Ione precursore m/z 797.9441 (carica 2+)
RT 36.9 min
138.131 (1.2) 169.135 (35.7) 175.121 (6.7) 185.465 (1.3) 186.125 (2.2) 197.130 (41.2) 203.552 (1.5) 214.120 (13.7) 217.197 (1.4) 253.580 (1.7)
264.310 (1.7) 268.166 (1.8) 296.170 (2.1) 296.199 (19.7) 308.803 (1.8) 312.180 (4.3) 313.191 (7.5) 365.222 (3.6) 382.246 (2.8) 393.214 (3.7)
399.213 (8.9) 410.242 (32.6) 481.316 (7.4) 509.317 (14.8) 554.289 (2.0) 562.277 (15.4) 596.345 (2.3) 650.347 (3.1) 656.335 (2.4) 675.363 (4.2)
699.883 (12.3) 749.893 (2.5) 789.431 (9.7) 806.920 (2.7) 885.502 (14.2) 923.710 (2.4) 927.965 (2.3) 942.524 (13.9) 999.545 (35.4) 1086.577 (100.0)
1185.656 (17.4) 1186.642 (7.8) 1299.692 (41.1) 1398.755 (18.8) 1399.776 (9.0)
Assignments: 169.135 (a2); 175.121 (y1); 186.125 (internal-VN-CO); 197.130 (b2); 214.120 (internal-VN); 268.166 (internal-GPL); 296.199 (b3); 312.180 (y2); 313.191 (internal-VVN); 382.246 (a4); 393.214 (b4-NH3); 399.213 (y3); 410.242 (b4); 481.316 (a5); 509.317 (b5); 562.277 (y4); 596.345 (b6); 650.347 (y12++); 675.363 (y5); 699.883 (y13++); 789.431 (precursor-NH3++); 885.502 (y7); 942.524 (y8); 999.545 (y9); 1086.577 (y10); 1185.656 (y11); 1299.692 (y12); 1398.755 (y13)
Top candidate: PVVNVSGGPLLYSHR
How sure: very strong
Modified residues: none; Formula: C72H115N21O20; Calculated monoisotopic mass: 1593.8627 Da; Intensity explained: 91%; From protein: Carbonic anhydrase-related protein 11 (CA11, O75493); Protein's organism: Homo sapiens; Measured neutral mass: 1593.874 Da

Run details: Organism(s): Homo sapiens. The protease used was trypsin. Fragmentation used: HCD.